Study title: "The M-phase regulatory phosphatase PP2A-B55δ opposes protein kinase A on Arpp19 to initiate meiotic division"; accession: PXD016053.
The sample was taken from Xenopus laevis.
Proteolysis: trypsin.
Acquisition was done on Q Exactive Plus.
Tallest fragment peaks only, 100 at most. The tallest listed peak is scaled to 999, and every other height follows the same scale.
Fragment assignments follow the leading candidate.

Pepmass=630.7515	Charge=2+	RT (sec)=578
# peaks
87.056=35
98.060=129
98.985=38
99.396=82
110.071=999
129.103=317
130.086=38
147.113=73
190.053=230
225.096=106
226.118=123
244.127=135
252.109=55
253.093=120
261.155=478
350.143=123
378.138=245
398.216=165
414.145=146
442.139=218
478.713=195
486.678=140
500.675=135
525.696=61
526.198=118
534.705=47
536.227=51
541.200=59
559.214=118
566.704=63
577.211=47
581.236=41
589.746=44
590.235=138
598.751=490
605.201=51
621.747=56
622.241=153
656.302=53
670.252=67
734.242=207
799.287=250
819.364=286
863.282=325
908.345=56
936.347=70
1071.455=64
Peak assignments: 147.113 y1 +K, 261.155 y2 +N, 398.216 y3 +H, 656.302 y5 +EE, 819.364 y6 +Y, 478.713 y7(2+) +H, 1071.455 y8 +D, 536.227 y8(2+), 190.053 b1 +(+42.01)-M(+15.99), 442.139 b3 +DH, 605.201 b4 +Y, 734.242 b5 +E, 863.282 b6 +E, 500.675 b7(2+) +H, 129.103 y1-18, 130.086 y1-17, 244.127 y2-17, 378.138 b3-64, 541.200 b4-64, 799.287 b6-64, 936.347 b7-64, 414.145 a3, 577.211 a4, 598.751 p-64(2+), 621.747 p-18(2+), 622.241 p-17(2+), 225.096 internal DH-28, 252.109 internal HN, 253.093 internal DH, 559.214 internal HYEE, 87.056 immonium N, 110.071 immonium H
Peptide call: (+42.01)-M(+15.99)DHYEEHNK (confident, 99%)
Monoisotopic mass: 1259.4877 Da; Bonds covered: 8 of 8; Measured neutral mass: 1259.488 Da; Order not shown by the fragments: none